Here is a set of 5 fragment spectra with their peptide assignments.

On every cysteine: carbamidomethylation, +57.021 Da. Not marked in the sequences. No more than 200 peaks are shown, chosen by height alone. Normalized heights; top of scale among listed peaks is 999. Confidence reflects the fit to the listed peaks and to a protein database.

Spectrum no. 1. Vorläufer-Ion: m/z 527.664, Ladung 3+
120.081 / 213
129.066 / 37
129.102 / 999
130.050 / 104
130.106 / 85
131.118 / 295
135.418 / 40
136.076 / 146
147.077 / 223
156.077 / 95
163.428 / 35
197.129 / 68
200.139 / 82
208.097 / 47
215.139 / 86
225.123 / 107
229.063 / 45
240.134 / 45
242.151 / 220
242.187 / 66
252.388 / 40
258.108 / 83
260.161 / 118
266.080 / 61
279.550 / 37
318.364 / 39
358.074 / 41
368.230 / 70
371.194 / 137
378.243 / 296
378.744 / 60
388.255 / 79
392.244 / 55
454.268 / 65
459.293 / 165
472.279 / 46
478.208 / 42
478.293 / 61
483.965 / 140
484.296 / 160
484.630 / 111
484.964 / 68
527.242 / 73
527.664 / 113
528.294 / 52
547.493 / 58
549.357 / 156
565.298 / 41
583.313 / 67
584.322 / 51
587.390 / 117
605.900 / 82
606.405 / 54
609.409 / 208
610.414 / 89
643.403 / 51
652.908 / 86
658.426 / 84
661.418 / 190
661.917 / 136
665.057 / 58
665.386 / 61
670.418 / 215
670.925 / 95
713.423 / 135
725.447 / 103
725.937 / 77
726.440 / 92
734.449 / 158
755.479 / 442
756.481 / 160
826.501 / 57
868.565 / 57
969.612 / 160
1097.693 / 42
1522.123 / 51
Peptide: IQEIKTLPAKAKIQ
Confidence: near certain
Measured neutral mass: 1579.970 Da; Peptide ends: one end was not made by the enzyme
Ion assignments:
147.077: y1
260.161: y2
388.255: y3
459.293: y4
587.390: y5
658.426: y6
755.479: y7
378.243: y7^2
868.565: y8
969.612: y9
549.357: y10^2
605.900: y11^2
670.418: y12^2
734.449: y13^2
242.151: b2
371.194: b3
713.423: b6
826.501: b7
661.418: b12^2
129.066: y1-H2O
130.050: y1-NH3
725.447: y13-H2O^2
725.937: y13-NH3^2
225.123: b2-NH3
652.908: b12-NH3^2
527.664: precursor^3
197.129: internal TL-H2O
200.139: internal AK
215.139: internal TL
242.187: internal IK
258.108: internal QE
368.230: internal PAKA
472.279: internal EIKT
609.409: internal PAKAKI
378.744: y7^2 M+1
606.405: y11^2 M+1
610.414: internal PAKAKI M+1
661.917: b12^2 M+1
670.925: y12^2 M+1
726.440: y13-NH3^2 M+1
756.481: y7 M+1

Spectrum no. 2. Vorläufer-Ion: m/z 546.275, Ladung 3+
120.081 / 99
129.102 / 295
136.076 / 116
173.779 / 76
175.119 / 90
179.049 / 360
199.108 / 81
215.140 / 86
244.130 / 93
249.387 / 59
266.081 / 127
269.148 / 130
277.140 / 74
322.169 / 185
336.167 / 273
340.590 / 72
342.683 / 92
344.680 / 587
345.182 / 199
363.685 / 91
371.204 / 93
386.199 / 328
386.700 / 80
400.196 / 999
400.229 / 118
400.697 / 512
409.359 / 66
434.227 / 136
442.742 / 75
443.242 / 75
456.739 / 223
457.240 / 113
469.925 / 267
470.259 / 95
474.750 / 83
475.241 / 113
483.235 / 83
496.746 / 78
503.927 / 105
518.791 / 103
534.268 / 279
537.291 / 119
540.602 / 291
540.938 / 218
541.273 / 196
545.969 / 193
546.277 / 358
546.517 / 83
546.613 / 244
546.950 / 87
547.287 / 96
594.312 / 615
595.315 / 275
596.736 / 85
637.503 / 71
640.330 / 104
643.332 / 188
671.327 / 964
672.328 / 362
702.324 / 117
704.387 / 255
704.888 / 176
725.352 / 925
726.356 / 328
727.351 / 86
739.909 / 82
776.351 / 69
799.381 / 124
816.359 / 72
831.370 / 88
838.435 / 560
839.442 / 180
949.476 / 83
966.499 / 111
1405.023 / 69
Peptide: DRVYHQLMGHRPQ
Confidence: near certain
Measured neutral mass: 1635.803 Da; Peptide ends: one end was not made by the enzyme
Ion assignments:
244.130: y2
400.229: y3
537.291: y4
269.148: y4^2
594.312: y5
725.352: y6
838.435: y7
966.499: y8
371.204: b3
534.268: b4
671.327: b5
336.167: b5^2
799.381: b6
400.196: b6^2
456.739: b7^2
949.476: y8-NH3
475.241: y8-NH3^2
643.332: a5
540.602: precursor-NH3^3
546.277: precursor^3
136.076: Y immonium
400.697: b6^2 M+1
457.240: b7^2 M+1
540.938: precursor-NH3^3 M+1
541.273: precursor-NH3^3 M+2
546.613: precursor^3 M+1
546.950: precursor^3 M+2
547.287: precursor^3 M+3
595.315: y5 M+1
672.328: b5 M+1
726.356: y6 M+1
839.442: y7 M+1

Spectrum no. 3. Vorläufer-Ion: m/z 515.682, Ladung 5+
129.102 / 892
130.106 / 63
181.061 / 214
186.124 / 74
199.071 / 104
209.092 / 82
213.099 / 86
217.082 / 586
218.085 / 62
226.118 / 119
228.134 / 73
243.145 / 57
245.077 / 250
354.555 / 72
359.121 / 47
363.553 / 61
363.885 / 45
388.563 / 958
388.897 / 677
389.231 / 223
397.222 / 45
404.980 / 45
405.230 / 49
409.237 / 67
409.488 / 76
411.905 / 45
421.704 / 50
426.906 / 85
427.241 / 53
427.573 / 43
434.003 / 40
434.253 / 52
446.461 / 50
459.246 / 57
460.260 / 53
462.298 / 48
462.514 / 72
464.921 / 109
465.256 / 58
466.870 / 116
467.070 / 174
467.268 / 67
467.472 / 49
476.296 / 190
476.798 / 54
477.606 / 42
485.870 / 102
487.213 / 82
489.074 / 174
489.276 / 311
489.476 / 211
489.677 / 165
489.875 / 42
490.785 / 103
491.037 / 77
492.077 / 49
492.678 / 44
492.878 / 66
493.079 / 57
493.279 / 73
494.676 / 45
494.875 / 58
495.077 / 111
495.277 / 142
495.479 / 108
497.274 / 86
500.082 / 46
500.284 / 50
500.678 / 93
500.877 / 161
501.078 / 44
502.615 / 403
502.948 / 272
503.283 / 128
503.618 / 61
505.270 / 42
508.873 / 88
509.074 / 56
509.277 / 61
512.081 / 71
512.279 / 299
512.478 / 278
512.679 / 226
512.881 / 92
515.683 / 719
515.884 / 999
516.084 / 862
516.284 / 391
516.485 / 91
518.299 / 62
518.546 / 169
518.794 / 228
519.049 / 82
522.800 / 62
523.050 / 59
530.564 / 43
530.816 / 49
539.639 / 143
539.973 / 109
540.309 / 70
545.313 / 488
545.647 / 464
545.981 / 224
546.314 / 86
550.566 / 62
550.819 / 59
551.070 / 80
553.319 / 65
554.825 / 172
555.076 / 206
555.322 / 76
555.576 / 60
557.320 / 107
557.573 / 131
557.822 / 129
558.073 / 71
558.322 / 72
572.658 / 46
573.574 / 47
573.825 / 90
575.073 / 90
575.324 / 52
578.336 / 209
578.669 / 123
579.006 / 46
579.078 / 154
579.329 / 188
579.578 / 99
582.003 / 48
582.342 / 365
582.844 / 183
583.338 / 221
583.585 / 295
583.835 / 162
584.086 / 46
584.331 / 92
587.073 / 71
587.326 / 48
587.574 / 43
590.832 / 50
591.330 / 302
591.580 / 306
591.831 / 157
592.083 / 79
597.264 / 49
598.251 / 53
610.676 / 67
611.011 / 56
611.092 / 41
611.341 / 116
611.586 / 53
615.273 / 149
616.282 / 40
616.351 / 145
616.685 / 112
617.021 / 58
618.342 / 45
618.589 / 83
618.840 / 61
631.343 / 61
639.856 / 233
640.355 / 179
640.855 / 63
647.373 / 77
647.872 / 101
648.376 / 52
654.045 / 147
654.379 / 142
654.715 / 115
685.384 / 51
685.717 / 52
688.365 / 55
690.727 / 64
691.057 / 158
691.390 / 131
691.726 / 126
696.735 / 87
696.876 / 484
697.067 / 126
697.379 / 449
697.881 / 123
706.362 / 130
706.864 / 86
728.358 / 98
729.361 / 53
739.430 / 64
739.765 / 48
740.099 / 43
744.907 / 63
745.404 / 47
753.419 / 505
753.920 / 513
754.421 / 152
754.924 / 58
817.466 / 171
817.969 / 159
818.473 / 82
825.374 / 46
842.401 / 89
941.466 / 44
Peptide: DENKQLNVKLNN[+0.9840]GRVANLRIAHG
Confidence: near certain
Measured neutral mass: 2573.374 Da
Ion assignments:
213.099: y2
397.222: y4
553.319: y5
582.342: y11^2
388.563: y11^3
639.856: y12^2
426.906: y12^3
696.876: y13^2
464.921: y13^3
753.419: y14^2
502.615: y14^3
817.466: y15^2
545.313: y15^3
578.336: y16^3
616.351: y17^3
654.045: y18^3
696.735: y19^3
739.430: y20^3
466.870: y21^5
492.678: y22^5
245.077: b2
359.121: b3
487.213: b4
615.273: b5
728.358: b6
842.401: b7
421.704: b7^2
941.466: b8
706.362: b12^2
467.268: y9-NH3^2
573.825: y11-NH3^2
631.343: y12-NH3^2
688.365: y13-NH3^2
744.907: y14-NH3^2
597.264: b5-H2O
598.251: b5-NH3
825.374: b7-NH3
217.082: a2
512.081: precursor-H2O^5
512.279: precursor-NH3^5
515.683: precursor^5
228.134: internal LN
243.145: internal NK
218.085: a2 M+1
388.897: y11^3 M+1
389.231: y11^3 M+2
427.241: y12^3 M+1
427.573: y12^3 M+2
465.256: y13^3 M+1
467.070: y21^5 M+1
492.878: y22^5 M+1
493.079: y22^5 M+2
493.279: y22^5 M+3
502.948: y14^3 M+1
503.283: y14^3 M+2
503.618: y14^3 M+3
512.478: precursor-NH3^5 M+1
512.679: precursor-NH3^5 M+2
512.881: precursor-NH3^5 M+3
515.884: precursor^5 M+1
516.084: precursor^5 M+2
516.284: precursor^5 M+3
545.647: y15^3 M+1
545.981: y15^3 M+2
546.314: y15^3 M+3
578.669: y16^3 M+1
579.006: y16^3 M+2
582.844: y11^2 M+1
616.282: b5 M+1
616.685: y17^3 M+1
617.021: y17^3 M+2
640.355: y12^2 M+1
640.855: y12^2 M+2
654.379: y18^3 M+1
654.715: y18^3 M+2
697.067: y19^3 M+1
697.379: y13^2 M+1
697.881: y13^2 M+2
706.864: b12^2 M+1
729.361: b6 M+1
739.765: y20^3 M+1
740.099: y20^3 M+2
745.404: y14-NH3^2 M+1
753.920: y14^2 M+1
754.421: y14^2 M+2
754.924: y14^2 M+3
817.969: y15^2 M+1
818.473: y15^2 M+2

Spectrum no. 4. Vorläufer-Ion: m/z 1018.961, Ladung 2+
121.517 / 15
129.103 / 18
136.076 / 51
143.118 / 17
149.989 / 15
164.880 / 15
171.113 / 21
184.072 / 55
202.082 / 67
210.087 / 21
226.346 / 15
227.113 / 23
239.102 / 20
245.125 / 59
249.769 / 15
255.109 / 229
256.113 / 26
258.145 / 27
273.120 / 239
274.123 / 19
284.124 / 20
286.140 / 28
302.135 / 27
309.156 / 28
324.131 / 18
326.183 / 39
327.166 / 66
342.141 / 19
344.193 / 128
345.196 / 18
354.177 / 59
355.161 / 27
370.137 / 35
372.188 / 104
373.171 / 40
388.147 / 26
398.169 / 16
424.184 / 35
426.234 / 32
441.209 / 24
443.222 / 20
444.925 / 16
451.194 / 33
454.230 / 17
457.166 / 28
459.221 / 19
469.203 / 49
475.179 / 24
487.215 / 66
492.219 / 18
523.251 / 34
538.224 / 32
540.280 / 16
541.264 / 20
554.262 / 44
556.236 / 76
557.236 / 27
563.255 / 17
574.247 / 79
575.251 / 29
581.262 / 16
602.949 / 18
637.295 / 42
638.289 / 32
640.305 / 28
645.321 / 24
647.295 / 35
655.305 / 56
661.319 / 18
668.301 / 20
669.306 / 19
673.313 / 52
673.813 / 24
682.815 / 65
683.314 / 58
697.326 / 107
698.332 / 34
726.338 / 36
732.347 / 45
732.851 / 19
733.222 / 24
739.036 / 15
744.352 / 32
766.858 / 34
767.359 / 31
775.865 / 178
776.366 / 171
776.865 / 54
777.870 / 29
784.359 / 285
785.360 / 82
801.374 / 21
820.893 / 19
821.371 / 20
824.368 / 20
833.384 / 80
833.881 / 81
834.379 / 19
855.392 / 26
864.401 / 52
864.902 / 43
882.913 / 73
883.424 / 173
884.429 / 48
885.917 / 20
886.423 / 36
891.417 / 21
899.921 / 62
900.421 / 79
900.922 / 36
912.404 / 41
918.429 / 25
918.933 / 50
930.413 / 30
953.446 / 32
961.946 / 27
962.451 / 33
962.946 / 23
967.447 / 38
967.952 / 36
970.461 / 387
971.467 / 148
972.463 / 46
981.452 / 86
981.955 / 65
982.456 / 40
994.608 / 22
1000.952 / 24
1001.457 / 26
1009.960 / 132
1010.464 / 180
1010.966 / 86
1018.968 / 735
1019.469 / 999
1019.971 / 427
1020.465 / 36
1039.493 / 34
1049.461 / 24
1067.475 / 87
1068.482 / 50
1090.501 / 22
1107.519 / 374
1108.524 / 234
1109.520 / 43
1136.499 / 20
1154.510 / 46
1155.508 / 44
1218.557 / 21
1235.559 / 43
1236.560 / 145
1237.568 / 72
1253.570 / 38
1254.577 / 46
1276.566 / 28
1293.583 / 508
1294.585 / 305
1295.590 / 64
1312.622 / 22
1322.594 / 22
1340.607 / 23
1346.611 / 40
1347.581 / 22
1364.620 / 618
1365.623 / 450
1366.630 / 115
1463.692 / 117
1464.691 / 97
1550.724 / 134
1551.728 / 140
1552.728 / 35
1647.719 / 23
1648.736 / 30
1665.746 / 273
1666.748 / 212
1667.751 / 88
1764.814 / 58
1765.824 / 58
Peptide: GGSAVDSVAGEHSVSGRSSAYG
Confidence: near certain
Measured neutral mass: 2035.907 Da; Peptide ends: one end was not made by the enzyme
Ion assignments:
239.102: y2
640.305: y6
697.326: y7
784.359: y8
883.424: y9
970.461: y10
1107.519: y11
554.262: y11^2
1236.560: y12
1293.583: y13
647.295: y13^2
1364.620: y14
682.815: y14^2
1463.692: y15
732.347: y15^2
1550.724: y16
775.865: y16^2
1665.746: y17
833.384: y17^2
1764.814: y18
882.913: y18^2
918.429: y19^2
961.946: y20^2
202.082: b3
273.120: b4
372.188: b5
487.215: b6
574.247: b7
673.313: b8
744.352: b9
801.374: b10
930.413: b11
1067.475: b12
1154.510: b13
1253.570: b14
1340.607: b15
820.893: b18^2
864.401: b19^2
899.921: b20^2
981.452: b21^2
1090.501: y11-NH3
1218.557: y12-H2O
1276.566: y13-NH3
638.289: y13-H2O^2
1346.611: y14-H2O
1347.581: y14-NH3
766.858: y16-H2O^2
824.368: y17-H2O^2
184.072: b3-H2O
255.109: b4-H2O
354.177: b5-H2O
469.203: b6-H2O
556.236: b7-H2O
655.305: b8-H2O
726.338: b9-H2O
912.404: b11-H2O
1049.461: b12-H2O
1136.499: b13-H2O
1235.559: b14-H2O
1322.594: b15-H2O
855.392: b19-H2O^2
245.125: a4
344.193: a5
459.221: a6
645.321: a8
1312.622: a15
1009.960: precursor-H2O^2
1018.968: precursor^2
143.118: internal AV-CO
171.113: internal AV
258.145: internal SAV
284.124: internal VDS-H2O
286.140: internal AVD
302.135: internal VDS
324.131: internal GEH
373.171: internal SAVD
136.076: Y immonium
256.113: b4-H2O M+1
274.123: b4 M+1
345.196: a5 M+1
557.236: b7-H2O M+1
575.251: b7 M+1
683.314: y14^2 M+1
698.332: y7 M+1
732.851: y15^2 M+1
767.359: y16-H2O^2 M+1
776.366: y16^2 M+1
776.865: y16^2 M+2
785.360: y8 M+1
833.881: y17^2 M+1
834.379: y17^2 M+2
864.902: b19^2 M+1
884.429: y9 M+1
900.421: b20^2 M+1
900.922: b20^2 M+2
918.933: y19^2 M+1
962.451: y20^2 M+1
962.946: y20^2 M+2
971.467: y10 M+1
972.463: y10 M+2
981.955: b21^2 M+1
982.456: b21^2 M+2
1010.464: precursor-H2O^2 M+1
1010.966: precursor-H2O^2 M+2
1019.469: precursor^2 M+1
1019.971: precursor^2 M+2
1020.465: precursor^2 M+3
1068.482: b12 M+1
1108.524: y11 M+1
1109.520: y11 M+2
1155.508: b13 M+1
1237.568: y12 M+1
1254.577: b14 M+1
1294.585: y13 M+1
1295.590: y13 M+2
1365.623: y14 M+1
1366.630: y14 M+2
1464.691: y15 M+1
1551.728: y16 M+1
1552.728: y16 M+2
1666.748: y17 M+1
1667.751: y17 M+2
1765.824: y18 M+1

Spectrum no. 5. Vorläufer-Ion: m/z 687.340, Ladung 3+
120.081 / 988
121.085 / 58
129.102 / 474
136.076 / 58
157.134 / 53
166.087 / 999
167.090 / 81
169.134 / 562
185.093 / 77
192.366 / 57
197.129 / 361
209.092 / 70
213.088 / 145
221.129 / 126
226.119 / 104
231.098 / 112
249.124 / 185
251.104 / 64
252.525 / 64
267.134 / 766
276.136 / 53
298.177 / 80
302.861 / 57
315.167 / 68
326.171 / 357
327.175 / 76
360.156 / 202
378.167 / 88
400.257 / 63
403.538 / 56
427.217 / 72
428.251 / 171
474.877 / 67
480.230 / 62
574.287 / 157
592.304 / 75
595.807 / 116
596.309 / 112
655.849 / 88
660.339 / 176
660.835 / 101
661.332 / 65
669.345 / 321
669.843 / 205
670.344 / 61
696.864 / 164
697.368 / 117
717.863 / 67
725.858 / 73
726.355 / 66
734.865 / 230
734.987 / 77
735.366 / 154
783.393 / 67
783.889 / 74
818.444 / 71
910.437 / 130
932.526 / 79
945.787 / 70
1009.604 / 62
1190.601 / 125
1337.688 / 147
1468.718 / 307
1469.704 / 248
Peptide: DKALKTFQEEFMPVETF
Confidence: near certain
Measured neutral mass: 2058.998 Da; Peptide ends: one end was not made by the enzyme
Ion assignments:
166.087: y1
267.134: y2
592.304: y5
315.167: b3
428.251: b4
932.526: b8
1190.601: b10
595.807: b10^2
1337.688: b11
669.345: b11^2
1468.718: b12
734.865: b12^2
783.393: b13^2
249.124: y2-H2O
378.167: y3-H2O
574.287: y5-H2O
226.119: b2-H2O
660.339: b11-H2O^2
725.858: b12-H2O^2
400.257: a4
169.134: internal PV-CO
197.129: internal PV
213.088: internal ET-H2O
231.098: internal ET
276.136: internal FQ
326.171: internal PVE
427.217: internal PVET
120.081: F immonium
121.085: F immonium M+1
167.090: y1 M+1
327.175: internal PVE M+1
596.309: b10^2 M+1
660.835: b11-H2O^2 M+1
661.332: b11-H2O^2 M+2
669.843: b11^2 M+1
670.344: b11^2 M+2
726.355: b12-H2O^2 M+1
735.366: b12^2 M+1
783.889: b13^2 M+1

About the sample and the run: The protease here was Asp-N. Recorded with HCD fragmentation (instrument: Orbitrap Exploris 480).